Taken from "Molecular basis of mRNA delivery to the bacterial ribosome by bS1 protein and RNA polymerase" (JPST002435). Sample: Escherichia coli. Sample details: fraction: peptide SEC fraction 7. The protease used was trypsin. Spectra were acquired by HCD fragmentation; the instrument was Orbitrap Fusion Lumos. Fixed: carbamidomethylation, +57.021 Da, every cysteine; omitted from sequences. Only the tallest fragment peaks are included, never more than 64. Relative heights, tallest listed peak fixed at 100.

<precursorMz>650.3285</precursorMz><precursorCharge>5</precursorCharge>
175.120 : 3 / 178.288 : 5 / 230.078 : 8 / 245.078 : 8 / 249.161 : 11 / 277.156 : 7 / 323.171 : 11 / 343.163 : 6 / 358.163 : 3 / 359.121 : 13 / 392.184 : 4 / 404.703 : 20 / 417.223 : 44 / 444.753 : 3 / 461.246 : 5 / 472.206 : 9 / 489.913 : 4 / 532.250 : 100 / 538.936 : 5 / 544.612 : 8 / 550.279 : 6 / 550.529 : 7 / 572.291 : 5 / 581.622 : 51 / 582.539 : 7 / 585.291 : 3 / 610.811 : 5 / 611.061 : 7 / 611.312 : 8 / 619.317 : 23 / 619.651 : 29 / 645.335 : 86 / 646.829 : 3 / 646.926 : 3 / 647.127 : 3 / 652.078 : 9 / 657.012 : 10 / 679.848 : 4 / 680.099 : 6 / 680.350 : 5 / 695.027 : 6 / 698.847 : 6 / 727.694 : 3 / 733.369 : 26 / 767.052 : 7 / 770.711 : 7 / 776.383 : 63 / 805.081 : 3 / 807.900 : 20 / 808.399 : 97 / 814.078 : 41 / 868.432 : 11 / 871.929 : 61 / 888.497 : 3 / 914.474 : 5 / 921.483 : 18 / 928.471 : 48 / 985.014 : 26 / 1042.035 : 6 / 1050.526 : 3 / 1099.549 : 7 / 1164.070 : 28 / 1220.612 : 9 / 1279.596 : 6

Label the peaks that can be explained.
175.12 → y1
230.08 → ND internal
245.08 → DE internal
249.16 → LY-CO internal
277.16 → LY internal
323.17 → y6++
343.16 → IND internal
358.16 → DEL internal
359.12 → NDE internal
392.18 → YLD internal
404.70 → y7++
417.22 → y4
461.25 → y8++
472.21 → INDE internal
489.91 → b12+++
532.25 → y5
538.94 → b13+++
581.62 → b14+++
619.32 → b15+++
619.65 → b15+++ isotope
645.34 → y6
646.93 → prec-NH3^5
647.13 → prec-NH3^5 isotope
657.01 → b16+++
695.03 → b17+++
698.85 → b11++
733.37 → b18+++
776.38 → b19+++
807.90 → b13++
808.40 → y7
814.08 → b20+++
868.43 → b21+++
871.93 → b14++
921.48 → y8
928.47 → b15++
985.01 → b16++
1042.04 → b17++
1050.53 → y9
1099.55 → b18++
1164.07 → b19++
1220.61 → b20++
1279.60 → y11

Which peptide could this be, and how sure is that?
{"RFPLHEMRDDVAFQIINDELYLDGNAR": "99%"}

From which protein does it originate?
Glutamate decarboxylase alpha (gadA, P58228), residues 31 to 57 (not unique: other genes encoding it, 1).

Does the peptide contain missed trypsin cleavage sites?
Number missed: 2, directly after R1 and R8.

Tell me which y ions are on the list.
y1, y4, y5, y6, y7, y8, y9 and y11.

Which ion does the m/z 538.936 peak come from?
m/z 538.936, ion b13+++, the first 13 residues (RFPLHEMRDDVAF), charge 3+.